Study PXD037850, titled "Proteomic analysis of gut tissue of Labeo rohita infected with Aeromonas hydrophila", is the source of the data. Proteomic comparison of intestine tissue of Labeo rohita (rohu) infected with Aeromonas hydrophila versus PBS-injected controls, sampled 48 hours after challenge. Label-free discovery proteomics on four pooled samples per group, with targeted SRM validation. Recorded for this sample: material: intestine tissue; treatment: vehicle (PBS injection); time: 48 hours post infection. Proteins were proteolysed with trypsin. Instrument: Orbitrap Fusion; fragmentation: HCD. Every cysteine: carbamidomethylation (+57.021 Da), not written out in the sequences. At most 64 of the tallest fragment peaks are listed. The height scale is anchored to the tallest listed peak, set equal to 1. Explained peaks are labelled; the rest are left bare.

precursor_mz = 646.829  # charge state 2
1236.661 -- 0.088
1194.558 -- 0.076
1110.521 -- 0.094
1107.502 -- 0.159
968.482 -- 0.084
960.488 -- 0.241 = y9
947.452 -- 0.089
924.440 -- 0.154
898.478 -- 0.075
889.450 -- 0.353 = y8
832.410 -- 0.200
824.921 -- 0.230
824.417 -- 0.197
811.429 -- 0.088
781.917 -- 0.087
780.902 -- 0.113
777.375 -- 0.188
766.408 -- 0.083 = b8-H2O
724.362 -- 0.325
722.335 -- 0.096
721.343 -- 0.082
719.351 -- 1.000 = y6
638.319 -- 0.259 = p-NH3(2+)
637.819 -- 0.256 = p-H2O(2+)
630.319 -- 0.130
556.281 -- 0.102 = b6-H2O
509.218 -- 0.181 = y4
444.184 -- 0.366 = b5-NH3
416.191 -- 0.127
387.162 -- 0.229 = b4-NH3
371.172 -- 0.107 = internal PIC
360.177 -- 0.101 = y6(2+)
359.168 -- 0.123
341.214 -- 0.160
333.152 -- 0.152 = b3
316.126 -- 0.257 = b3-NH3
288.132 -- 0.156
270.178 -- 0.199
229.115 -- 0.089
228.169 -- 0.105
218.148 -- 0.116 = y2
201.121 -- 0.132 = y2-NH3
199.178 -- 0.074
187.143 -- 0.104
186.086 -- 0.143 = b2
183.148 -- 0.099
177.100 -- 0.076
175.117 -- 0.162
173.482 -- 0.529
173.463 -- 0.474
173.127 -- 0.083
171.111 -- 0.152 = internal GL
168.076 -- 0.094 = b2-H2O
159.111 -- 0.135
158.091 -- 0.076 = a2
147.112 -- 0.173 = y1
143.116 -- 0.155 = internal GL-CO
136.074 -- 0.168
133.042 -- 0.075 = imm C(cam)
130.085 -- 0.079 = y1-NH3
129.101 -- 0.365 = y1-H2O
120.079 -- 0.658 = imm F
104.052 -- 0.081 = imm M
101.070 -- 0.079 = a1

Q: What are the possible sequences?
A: QGFAGLPICMAK (99%)

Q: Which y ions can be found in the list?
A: y1, y2, y4, y6, y8 and y9.

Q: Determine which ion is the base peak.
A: Assignment for m/z 719.351: y6, i.e. the last 6 residues (PICMAK), charge 1+.